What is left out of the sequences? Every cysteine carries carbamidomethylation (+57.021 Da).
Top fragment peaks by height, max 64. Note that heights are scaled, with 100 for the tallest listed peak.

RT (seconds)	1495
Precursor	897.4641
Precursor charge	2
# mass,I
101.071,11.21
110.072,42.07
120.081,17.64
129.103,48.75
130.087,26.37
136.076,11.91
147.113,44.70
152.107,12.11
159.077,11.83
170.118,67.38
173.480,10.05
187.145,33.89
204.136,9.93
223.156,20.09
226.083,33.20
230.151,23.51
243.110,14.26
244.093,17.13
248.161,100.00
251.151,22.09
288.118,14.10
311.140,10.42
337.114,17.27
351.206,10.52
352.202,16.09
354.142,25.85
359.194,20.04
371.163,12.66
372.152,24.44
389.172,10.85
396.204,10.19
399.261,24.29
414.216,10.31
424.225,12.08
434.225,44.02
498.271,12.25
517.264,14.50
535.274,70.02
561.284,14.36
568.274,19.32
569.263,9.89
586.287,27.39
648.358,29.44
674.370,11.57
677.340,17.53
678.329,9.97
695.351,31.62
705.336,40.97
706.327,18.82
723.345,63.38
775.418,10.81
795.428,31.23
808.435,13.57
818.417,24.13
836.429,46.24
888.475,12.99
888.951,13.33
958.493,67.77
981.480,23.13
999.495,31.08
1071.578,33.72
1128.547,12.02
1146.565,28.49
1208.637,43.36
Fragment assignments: 147.113 (y1), 248.161 (y2), 434.225 (y4), 535.274 (y5), 648.358 (y6), 795.428 (y7), 958.493 (y8), 1071.578 (y9), 1208.637 (y10), 244.093 (b2), 372.152 (b3), 586.287 (b4), 723.345 (b5), 836.429 (b6), 999.495 (b7), 1146.565 (b8), 129.103 (y1-18), 130.087 (y1-17), 230.151 (y2-18), 359.194 (y3-18), 517.264 (y5-18), 226.083 (b2-18), 354.142 (b3-18), 568.274 (b4-18), 569.263 (b4-17), 705.336 (b5-18), 818.417 (b6-18), 981.480 (b7-18), 1128.547 (b8-18), 695.351 (a5), 808.435 (a6), 888.951 (precursor-17^2), 159.077 (int(TG)), 223.156 (int(HI-28)), 243.110 (int(NQ)), 251.151 (int(HI)), 288.118 (int(TGE)), 311.140 (int(YF)), 352.202 (int(K(+86.04)H)), 414.216 (int(HIY)), 424.225 (int(IYF)), 561.284 (int(HIYF)), 101.071 (imm Q), 110.072 (imm H), 120.081 (imm F), 136.076 (imm Y)
Hits:
  ENQK(+86.04)HIYFITGETK: strong, 90%
Molecular formula: C81H124N20O26
Error: +7.8 ppm
Bonds covered: 11 of 13
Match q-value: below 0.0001
From protein: Heat shock protein HSP 90-alpha (Hsp90aa1, P07901)
Residues whose order the peaks leave open: E1-N2, G11-E12

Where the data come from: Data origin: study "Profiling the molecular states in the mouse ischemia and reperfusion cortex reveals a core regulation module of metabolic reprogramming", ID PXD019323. This one is from Mus musculus. The digest was prepared with trypsin. Acquisition details: instrument Q Exactive Plus, fragmentation HCD.